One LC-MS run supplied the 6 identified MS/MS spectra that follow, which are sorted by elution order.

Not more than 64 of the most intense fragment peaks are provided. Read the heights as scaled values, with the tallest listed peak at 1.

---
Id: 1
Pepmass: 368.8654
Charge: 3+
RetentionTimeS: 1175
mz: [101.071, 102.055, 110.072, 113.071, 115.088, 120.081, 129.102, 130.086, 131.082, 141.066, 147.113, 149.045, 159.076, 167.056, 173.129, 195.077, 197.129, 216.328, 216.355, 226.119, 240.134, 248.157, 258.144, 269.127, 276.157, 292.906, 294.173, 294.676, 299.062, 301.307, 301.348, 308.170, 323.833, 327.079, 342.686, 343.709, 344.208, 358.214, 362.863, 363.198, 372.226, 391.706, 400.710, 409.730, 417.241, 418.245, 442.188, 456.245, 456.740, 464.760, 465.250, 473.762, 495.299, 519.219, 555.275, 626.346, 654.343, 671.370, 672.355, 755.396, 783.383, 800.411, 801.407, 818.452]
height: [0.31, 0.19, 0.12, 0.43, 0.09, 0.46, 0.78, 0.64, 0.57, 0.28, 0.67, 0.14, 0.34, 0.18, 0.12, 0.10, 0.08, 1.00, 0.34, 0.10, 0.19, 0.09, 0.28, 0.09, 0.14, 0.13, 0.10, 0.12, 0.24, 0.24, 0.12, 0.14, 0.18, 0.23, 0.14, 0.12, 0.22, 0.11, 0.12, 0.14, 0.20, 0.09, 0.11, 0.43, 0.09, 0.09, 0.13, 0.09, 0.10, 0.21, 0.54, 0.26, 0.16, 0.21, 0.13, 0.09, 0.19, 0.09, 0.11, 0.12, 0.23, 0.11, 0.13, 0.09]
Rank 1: GTQCARIVEK - strong, 90%
Molecular formula: C45H81N15O15S | From protein: UMP-CMP kinase (Cmpk1, Q9DBP5) | Residues the ladder does not order: G1-T2, C4-V8
Fragment matches:
101.071 imm(Q)
102.055 imm(E)
129.102 y1-H2O
130.086 y1-NH3
131.082 a2
141.066 b2-H2O
147.113 y1
159.076 b2
258.144 y2-H2O
269.127 b3-H2O
276.157 y2
362.863 parent-H2O 3+
363.198 parent-H2O 3+ isotope
409.730 y7 2+
464.760 y8-H2O 2+
465.250 y8-NH3 2+
473.762 y8 2+
818.452 y7

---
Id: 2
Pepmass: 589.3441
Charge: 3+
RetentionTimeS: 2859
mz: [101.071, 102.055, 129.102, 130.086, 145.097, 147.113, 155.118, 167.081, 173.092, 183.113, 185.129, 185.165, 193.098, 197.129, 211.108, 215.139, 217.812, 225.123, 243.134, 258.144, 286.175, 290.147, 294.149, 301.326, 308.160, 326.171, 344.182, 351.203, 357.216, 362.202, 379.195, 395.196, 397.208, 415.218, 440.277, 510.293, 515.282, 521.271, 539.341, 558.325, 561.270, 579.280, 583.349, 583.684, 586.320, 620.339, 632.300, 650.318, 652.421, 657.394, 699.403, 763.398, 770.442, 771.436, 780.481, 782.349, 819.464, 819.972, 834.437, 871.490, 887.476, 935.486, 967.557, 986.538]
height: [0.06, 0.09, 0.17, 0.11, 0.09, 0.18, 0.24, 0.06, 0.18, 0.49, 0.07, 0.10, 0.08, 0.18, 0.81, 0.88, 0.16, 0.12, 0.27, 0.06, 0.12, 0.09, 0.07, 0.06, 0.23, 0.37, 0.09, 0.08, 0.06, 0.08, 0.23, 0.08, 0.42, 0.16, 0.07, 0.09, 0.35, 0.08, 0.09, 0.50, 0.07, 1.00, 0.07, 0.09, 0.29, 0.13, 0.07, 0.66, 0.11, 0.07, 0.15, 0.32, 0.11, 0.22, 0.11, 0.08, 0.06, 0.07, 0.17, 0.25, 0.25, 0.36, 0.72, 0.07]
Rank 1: VIGRGAFGEVQLVRHK - strong, 90%
Molecular formula: C79H132N26O20 | Residues the ladder does not order: V1-F7, G8-E9, R14-H15
Fragment matches:
101.071 imm(Q)
102.055 imm(E)
129.102 y1-H2O
130.086 y1-NH3
147.113 y1
185.165 a2
351.203 b7 2+
440.277 y3
539.341 y4
583.349 parent-H2O 3+
583.684 parent-H2O 3+ isotope
652.421 y5
780.481 y6
887.476 b9
986.538 b10
Likely also present: EITALAPSTM[Oxidation]K/2 at m/z 589.31, with b2 243.134, y2 294.149, b3 344.182, y3 395.196, b4 415.218, y5 579.280, y6 650.318, y7 763.398, y8 834.437, y9 935.486

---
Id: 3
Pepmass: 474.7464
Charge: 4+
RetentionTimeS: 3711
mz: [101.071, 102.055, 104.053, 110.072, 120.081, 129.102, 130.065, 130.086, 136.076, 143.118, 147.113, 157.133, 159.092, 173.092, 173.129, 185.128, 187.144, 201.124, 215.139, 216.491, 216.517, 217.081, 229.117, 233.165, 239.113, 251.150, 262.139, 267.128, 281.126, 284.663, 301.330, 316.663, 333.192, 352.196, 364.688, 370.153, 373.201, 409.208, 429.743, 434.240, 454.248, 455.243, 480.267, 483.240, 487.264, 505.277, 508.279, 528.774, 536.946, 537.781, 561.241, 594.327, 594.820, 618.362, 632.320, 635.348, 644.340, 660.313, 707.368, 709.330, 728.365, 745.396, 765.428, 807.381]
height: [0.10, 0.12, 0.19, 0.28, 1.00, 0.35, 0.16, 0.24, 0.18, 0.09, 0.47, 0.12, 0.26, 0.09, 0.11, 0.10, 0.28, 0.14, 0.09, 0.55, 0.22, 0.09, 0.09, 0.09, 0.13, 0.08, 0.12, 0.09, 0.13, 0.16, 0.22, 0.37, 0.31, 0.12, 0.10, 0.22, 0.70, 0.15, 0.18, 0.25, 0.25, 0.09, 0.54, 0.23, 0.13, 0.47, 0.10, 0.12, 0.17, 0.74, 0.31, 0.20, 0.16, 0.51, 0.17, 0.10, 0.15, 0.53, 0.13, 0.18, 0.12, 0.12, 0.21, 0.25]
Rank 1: MTHLPELDTLPSERTR - strong, 90%
Molecular formula: C80H134N24O27S | From protein: SEC24 homolog B, COPII coat complex component (Sec24b, Q80ZX0) | Residues the ladder does not order: M1-H3, P5-E6, P11-R16
Fragment matches:
102.055 imm(E)
104.053 imm(M)
110.072 imm(H)
352.196 int(THL)
364.688 y6-NH3 2+
370.153 b3
373.201 y6 2+
429.743 y7 2+
455.243 a4
480.267 y8 2+
483.240 b4
528.774 y9-H2O 2+
537.781 y9 2+
594.327 y10 2+
707.368 y12 2+
709.330 b6
728.365 y6-NH3
745.396 y6
Likely also present: M[Oxidation]ERQVFLATWK/3 at m/z 475.58, with y1 147.113, y2 333.192, y3 434.240, y4 505.277, b4 561.241, y5 618.362, b5 660.313, y6 765.428, b6 807.381

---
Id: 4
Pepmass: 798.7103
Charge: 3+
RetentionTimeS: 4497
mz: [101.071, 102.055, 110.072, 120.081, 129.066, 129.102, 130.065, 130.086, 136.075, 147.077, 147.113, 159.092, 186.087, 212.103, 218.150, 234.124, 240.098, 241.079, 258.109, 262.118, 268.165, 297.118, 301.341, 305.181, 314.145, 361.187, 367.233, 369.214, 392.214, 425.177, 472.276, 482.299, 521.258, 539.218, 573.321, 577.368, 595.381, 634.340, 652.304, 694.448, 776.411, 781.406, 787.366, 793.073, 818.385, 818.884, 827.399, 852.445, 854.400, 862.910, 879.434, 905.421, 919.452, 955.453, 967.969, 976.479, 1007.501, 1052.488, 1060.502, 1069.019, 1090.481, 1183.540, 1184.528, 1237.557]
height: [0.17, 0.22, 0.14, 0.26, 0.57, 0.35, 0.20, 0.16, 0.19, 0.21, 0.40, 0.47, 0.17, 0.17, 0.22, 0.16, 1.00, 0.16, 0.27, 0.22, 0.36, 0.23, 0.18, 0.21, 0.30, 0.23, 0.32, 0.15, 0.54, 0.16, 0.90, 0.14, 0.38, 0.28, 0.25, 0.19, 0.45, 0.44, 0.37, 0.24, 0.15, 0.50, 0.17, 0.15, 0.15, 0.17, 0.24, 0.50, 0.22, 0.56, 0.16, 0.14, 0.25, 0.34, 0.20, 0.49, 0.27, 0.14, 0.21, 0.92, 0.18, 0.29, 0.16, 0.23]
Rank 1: EQGQNLARQWNNCAFLESSAK - very strong, 99%
Molecular formula: C101H156N32O34S | From protein: Ras-related protein Rap-1b (Rap1b, Q99JI6) | Residues the ladder does not order: E1-Q2, G3-Q4, R8-W10
Fragment matches:
101.071 imm(Q)
102.055 a1
120.081 imm(F)
129.102 y1-H2O
130.086 y1-NH3
147.113 y1
159.092 imm(W)
186.087 int(QG)
218.150 y2
240.098 b2-H2O
241.079 b2-NH3
258.109 b2
297.118 b3-H2O
305.181 y3
314.145 int(QGQ)
392.214 y4
425.177 b4-H2O
521.258 y5
539.218 b5-H2O
634.340 y6
652.304 b6-H2O
781.406 y7
818.385 y14-H2O 2+
818.884 y14-NH3 2+
827.399 y14 2+
852.445 y8
854.400 y15-NH3 2+
862.910 y15 2+
879.434 b8-H2O
919.452 y16 2+
955.453 y9
967.969 y17-NH3 2+
976.479 y17 2+
1007.501 b9-H2O
1060.502 y19-NH3 2+
1069.019 y19 2+
1183.540 y11

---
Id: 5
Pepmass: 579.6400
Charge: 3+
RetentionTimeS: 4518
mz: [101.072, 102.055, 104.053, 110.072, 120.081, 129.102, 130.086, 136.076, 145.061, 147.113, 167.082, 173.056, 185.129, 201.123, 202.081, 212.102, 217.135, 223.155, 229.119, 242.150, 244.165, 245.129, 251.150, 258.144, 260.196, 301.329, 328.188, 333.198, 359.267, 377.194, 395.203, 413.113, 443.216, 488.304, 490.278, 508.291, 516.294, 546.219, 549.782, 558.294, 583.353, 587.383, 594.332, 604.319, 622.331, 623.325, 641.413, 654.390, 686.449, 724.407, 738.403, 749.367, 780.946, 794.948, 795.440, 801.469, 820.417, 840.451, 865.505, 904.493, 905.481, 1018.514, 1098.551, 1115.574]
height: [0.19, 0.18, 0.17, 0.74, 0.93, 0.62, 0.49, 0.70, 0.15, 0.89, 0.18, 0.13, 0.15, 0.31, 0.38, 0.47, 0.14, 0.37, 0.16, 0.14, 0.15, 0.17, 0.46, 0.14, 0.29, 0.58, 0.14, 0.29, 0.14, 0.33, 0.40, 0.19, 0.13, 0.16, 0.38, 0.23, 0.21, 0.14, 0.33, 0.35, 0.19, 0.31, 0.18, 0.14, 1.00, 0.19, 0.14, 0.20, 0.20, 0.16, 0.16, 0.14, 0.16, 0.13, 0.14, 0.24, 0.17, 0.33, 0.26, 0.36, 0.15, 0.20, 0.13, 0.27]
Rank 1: HIGSINPNCDVVEVIK - very strong, 99%
Molecular formula: C75H125N21O24S | From protein: [Pyruvate dehydrogenase (acetyl-transferring)] kinase isozyme 1, mitochondrial (Pdk1, Q8BFP9) | Residues the ladder does not order: H1-I2, G3-S4
Fragment matches:
102.055 imm(E)
110.072 imm(H)
129.102 y1-H2O
130.086 y1-NH3
145.061 int(GS)
147.113 y1
201.123 int(SI)
212.102 int(NP)
223.155 a2
229.119 int(VE)
251.150 b2
258.144 int(IGS)
260.196 y2
328.188 int(VVE)
359.267 y3
377.194 b4-H2O
395.203 b4
443.216 int(DVVE)
488.304 y4
490.278 b5-H2O
508.291 b5
549.782 y10-NH3 2+
558.294 y10 2+
587.383 y5
594.332 a6
604.319 b6-H2O
622.331 b6
686.449 y6
801.469 y7
904.493 y8
1018.514 y9
1098.551 y10-NH3
1115.574 y10

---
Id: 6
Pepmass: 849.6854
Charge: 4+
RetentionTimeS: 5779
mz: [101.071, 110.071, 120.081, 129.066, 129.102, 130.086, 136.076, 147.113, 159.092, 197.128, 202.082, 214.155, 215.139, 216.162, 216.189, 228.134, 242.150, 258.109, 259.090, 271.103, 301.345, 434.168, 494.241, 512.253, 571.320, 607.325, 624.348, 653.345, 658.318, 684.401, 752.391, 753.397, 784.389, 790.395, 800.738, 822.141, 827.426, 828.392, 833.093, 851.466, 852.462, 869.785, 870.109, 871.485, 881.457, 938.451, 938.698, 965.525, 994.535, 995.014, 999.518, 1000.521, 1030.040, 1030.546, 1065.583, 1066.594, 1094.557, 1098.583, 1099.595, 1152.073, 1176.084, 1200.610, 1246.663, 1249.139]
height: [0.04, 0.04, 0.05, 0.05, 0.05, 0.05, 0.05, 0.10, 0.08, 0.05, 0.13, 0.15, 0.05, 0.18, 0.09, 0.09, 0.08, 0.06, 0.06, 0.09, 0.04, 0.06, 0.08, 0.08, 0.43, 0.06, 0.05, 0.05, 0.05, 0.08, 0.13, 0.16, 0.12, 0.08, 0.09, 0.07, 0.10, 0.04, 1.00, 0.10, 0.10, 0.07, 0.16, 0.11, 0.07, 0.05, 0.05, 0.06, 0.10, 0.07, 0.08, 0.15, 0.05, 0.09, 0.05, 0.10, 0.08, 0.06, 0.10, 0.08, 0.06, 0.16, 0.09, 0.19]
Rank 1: QIWTLEQPPDEAGSAAVCLRSHLGRYLAADK - strong, 90%
Molecular formula: C149H235N43O46S | From protein: Fascin (Fscn1, Q61553) | Residues the ladder does not order: Q1-I2, W3-Q7, G13-A16, V17-D30
Fragment matches:
101.071 a1
110.071 imm(H)
129.066 int(AG)
129.102 y1-H2O
130.086 y1-NH3
136.076 imm(Y)
147.113 y1
159.092 imm(W)
197.128 int(TL-H2O)
214.155 a2
215.139 int(TL)
242.150 b2
258.109 int(EQ)
512.253 b4-NH3
607.325 y11-NH3 2+
624.348 b5-H2O
753.397 b6-H2O
800.738 y23 3+
833.093 y24 3+
851.466 y15 2+
881.457 b7-H2O
994.535 y19 2+
1030.040 y20 2+
1030.546 y20 2+ isotope
1094.557 y21 2+
1152.073 y22 2+
1200.610 y23 2+
1249.139 y24 2+

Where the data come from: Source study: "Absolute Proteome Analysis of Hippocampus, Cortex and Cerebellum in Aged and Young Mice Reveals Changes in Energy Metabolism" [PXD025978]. Sample organism: Mus musculus. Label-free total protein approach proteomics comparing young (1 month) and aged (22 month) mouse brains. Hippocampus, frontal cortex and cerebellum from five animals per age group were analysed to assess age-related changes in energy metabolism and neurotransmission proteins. Conditions of this sample: strain: C57BL/10J; extract: SDS lysate, MED FASP LysC and trypsin digest. Enzyme used for proteolysis: trypsin. For these measurements the instrument was Q Exactive HF and fragmentation was done by HCD.